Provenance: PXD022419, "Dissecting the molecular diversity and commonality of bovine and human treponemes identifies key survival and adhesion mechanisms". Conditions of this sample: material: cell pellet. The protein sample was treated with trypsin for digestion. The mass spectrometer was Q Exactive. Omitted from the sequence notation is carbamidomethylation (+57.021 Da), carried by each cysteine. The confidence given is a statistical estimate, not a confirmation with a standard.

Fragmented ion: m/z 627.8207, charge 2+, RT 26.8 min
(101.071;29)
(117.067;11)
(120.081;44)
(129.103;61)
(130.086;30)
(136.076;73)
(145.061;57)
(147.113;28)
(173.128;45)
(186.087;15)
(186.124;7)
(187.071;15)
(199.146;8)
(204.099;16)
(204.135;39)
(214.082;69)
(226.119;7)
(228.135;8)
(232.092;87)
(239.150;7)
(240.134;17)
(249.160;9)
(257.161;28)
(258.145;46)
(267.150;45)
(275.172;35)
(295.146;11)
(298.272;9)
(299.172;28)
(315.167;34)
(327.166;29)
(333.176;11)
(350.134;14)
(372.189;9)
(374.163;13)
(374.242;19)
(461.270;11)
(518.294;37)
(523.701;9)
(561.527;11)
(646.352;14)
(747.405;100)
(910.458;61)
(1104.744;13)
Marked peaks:
101.071  immonium Q
117.067  a2
129.103  y1-H2O
130.086  y1-NH3
136.076  immonium Y
145.061  b2
147.113  y1
186.087  int. QG
204.099  a3
214.082  b3-H2O
228.135  int. VQ
232.092  b3
257.161  y2-H2O
258.145  y2-NH3
275.172  y2
315.167  y6-NH3++
327.166  b4-H2O
372.189  int. QGSV
374.242  y3
461.270  y4
518.294  y5
646.352  y6
747.405  y7
910.458  y8
Candidate peptides:
- SGSLYTQGSVQK: 99%
Mods: none
Elemental formula: C53H87N15O20
Calculated monoisotopic mass: 1253.6252 Da
Precursor error: +1.3 ppm
Bond coverage: 10 of 11
Protein: Cell division protein FtsZ (ftsZ, A0A0B7GQU0)
Observed mass: 1253.627 Da
Order not fixed by the main ion series: S1-G2